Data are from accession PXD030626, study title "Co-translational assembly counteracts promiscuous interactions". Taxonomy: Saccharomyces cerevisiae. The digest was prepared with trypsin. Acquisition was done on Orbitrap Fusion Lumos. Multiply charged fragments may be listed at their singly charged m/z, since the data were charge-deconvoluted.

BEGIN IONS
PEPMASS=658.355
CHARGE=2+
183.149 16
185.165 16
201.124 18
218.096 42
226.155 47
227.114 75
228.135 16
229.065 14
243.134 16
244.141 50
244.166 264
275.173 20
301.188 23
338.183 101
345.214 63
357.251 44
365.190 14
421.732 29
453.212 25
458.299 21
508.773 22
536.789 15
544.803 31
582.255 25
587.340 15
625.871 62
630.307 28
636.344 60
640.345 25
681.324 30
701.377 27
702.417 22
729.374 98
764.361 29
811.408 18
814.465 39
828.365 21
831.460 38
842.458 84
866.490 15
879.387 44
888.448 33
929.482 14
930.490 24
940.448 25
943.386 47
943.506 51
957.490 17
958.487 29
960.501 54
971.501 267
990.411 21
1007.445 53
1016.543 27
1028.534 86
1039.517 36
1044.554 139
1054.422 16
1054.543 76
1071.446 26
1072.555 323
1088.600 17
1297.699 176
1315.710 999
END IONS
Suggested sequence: SRPASMVIETPK (prob. 99%)
Modified residues: none
Formula: C56H98N16O18S
Calculated monoisotopic mass: 1314.6966 Da
Share of listed intensity explained: 65%
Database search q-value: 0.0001
Protein: GTPase-activating protein BEM2/IPL2 (BEM2, P39960)
Taxon: Saccharomyces cerevisiae
Order not shown by the fragments: S1-R2, P3-M6, P11-K12
Fragment matches: 1315.710 is precursor | 1072.555 is b10 | 971.501 is b9 | 244.166 is y2 | 1044.554 is a10 | 729.374 is b7 | 842.458 is b8 | 1054.543 is b10-18 | 227.114 is b2-17 | 345.214 is y3 | 943.506 is a9 | 244.141 is b2 | 226.155 is y2-18 | 814.465 is a8 | 958.487 is y9-17 | 421.732 is b8^2 | 630.307 is b6 | 701.377 is a7 | 536.789 is y10^2 | 587.340 is y5 | 365.190 is b7^2